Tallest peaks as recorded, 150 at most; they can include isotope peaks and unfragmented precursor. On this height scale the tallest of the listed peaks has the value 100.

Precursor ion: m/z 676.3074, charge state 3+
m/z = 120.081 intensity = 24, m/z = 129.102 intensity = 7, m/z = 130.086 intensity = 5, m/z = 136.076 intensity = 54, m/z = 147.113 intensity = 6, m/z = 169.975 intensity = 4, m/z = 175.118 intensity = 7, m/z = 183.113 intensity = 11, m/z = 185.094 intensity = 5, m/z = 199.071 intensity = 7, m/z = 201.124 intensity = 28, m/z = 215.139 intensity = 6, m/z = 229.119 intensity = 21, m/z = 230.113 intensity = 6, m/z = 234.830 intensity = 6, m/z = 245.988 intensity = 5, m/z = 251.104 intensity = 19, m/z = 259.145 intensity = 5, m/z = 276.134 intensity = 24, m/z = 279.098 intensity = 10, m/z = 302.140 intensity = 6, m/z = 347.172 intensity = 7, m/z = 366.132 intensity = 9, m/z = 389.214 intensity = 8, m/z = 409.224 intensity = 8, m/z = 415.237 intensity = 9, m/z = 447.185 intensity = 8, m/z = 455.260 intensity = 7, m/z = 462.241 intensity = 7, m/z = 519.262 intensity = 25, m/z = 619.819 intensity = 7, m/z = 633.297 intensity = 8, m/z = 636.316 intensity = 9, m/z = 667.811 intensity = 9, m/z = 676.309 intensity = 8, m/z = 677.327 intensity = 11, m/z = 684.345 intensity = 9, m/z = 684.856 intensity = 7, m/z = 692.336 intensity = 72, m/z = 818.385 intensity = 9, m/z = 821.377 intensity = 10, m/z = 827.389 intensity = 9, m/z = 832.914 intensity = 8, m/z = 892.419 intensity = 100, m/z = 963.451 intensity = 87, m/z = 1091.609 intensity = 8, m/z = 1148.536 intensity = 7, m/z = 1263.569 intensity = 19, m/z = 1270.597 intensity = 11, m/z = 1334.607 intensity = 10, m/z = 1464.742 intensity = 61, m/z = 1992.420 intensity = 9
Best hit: LDYDSVADTYEHVGPAM[+15.9949]K - probable, 90%
Modifications: oxidation on M17
Calculated mass: 2025.8990 Da
Cleavages seen: 8 of 17
Neutral mass: 2025.900 Da
Order taken from the database: L1-D2, D4-V6, T9-V13, P15-M17
Ions assigned: [(147.11, "y1"), (462.24, "y4"), (519.26, "y5"), (1148.54, "y10"), (1263.57, "y11"), (1334.61, "y12"), (667.81, "y12++"), (818.39, "y15++"), (229.12, "b2"), (129.10, "y1-H2O"), (130.09, "y1-NH3"), (455.26, "y5-CH4SO"), (201.12, "a2"), (676.31, "p+++"), (366.13, "int. YDS"), (136.08, "imm(Y)")]

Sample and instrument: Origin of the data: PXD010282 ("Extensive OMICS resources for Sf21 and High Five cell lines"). The study covers Spodoptera frugiperda and Trichoplusia ni. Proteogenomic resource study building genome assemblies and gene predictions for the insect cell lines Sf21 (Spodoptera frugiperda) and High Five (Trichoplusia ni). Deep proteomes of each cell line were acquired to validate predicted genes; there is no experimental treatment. Recorded for this sample: strain: High Five; material: cells; extract: tryptic peptides, high pH reversed-phase prefractionated; method: MaxQuant Andromeda peak list, HCD FTMS. The digesting enzyme was trypsin. Fragment peaks have been charge-reduced to 1+ wherever their charge could be determined.